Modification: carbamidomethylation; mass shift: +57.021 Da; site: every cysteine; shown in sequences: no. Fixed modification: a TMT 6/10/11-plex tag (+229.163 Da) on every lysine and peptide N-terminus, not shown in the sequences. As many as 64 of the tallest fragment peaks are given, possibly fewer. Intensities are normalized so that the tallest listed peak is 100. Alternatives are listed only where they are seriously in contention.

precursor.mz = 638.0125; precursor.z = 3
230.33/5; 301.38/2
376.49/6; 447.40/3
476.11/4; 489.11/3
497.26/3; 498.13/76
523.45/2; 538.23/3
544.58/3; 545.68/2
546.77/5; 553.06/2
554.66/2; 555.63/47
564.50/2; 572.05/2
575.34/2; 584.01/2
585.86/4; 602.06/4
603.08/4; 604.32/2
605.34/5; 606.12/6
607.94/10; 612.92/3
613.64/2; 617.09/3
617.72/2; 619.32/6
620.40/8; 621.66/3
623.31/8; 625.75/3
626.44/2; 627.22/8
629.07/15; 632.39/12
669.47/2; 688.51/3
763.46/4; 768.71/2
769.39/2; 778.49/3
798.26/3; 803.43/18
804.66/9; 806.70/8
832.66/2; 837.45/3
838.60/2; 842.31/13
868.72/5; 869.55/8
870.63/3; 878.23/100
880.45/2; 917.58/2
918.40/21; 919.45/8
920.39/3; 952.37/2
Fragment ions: 498.13 [y4++], 555.63 [y5++], 575.34 [b3+], 612.92 [y6++], 632.39 [prec-H2O+++], 688.51 [b4+], 803.43 [b5+], 918.40 [b6+], 919.45 [b6+ M+1]
Candidate sequences:
* ACNLDDTCKK [99%]
Modified residues: only the fixed ones; Error: -0.3 ppm; Protein match: GDNF family receptor alpha-1 (Gfra1, P97785); Taxon: Mus musculus; Precursor neutral mass: 1911.016 Da; Residues whose order the peaks leave open: A1-N3, T7-K10

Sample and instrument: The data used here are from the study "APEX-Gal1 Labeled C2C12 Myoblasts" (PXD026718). Material from Mus musculus was analysed. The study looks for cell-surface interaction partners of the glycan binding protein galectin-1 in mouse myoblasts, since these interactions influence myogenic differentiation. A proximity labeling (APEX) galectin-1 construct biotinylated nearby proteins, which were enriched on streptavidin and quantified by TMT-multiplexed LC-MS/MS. Sample conditions: strain: C2C12; material: myoblast cells; treatment: APEX-galectin-1 proximity labeling; extract: streptavidin enrichment of biotinylated proteins. Digest: trypsin. Fragmentation by CID; spectra measured on Orbitrap Fusion. Fragment tolerance: 0.5 m/z.